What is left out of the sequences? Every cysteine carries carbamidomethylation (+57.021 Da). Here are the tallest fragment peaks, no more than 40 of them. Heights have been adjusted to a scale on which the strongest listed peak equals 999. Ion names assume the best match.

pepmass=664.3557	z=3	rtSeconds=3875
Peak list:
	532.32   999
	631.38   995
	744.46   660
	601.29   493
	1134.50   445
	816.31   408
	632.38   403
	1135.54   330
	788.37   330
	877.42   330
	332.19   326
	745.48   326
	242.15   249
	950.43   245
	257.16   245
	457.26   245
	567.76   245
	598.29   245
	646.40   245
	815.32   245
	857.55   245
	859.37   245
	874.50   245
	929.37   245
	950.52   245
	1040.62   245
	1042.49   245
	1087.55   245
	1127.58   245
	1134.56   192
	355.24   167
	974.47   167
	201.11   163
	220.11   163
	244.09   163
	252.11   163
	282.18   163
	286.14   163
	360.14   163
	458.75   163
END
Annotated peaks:
532.32  y(5)
631.38  y(6)
744.46  y(7)
1134.50  b(12)
877.42  b(9)
332.19  y(3)
257.16  y(2)-18
567.76  b(12)(2+)
857.55  y(8)
874.50  y(17)(2+)
1040.62  y(10)-17
244.09  b(3)
Proposed sequence: AGDPVNHSVGAELLVSLGQK
Certainty: probable, 90%
Modified residues: none
Calculated mass: 1990.0484 Da
Bonds covered: 7 of 19
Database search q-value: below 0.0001
Measured neutral mass: 1990.045 Da

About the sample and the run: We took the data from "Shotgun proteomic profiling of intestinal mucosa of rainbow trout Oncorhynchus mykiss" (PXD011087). This one is from Oncorhynchus mykiss. Experimental condition: material: posterior intestinal mucosa; treatment: mock exposure (sterile tryptic soya broth); time: 3 days post exposure; extract: FASP tryptic digest. Cleaved with trypsin. Acquisition instrument: TripleTOF 5600.